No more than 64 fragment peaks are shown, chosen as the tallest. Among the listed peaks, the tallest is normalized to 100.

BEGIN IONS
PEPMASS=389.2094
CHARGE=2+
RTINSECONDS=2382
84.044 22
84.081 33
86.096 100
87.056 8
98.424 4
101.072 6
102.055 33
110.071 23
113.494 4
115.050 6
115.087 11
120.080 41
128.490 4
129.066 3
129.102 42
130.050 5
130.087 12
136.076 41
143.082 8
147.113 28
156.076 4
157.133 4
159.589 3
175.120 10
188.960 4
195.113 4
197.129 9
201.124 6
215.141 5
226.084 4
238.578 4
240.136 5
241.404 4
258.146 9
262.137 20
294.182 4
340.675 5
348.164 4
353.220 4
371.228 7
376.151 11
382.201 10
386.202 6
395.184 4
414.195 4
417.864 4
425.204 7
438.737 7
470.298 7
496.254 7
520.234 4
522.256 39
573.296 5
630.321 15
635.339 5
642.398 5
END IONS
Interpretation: AAIPYDK
Probability: 0.98
Modifications: none
Elemental formula: C36H56N8O11
Mass error: -3.3 ppm
Bond coverage: 5 of 6
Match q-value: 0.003
Source protein: CD302 antigen (Cd302, Q9DCG2)
Location: 152-158
Residues whose order the peaks leave open: none
Fragment annotation:
- K-NH3 immonium, 84.081
- L/I immonium, 86.096
- a2, 115.087
- y1-H2O, 129.102
- y1-NH3, 130.087
- Y immonium, 136.076
- b2, 143.082
- y1, 147.113
- y2, 262.137
- b4, 353.220
- int(PYD), 376.151
- y3, 425.204
- y4, 522.256
- y5, 635.339

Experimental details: organism=Mus musculus. Protease used: trypsin. Which instrument and fragmentation? Orbitrap Exploris 480 and HCD.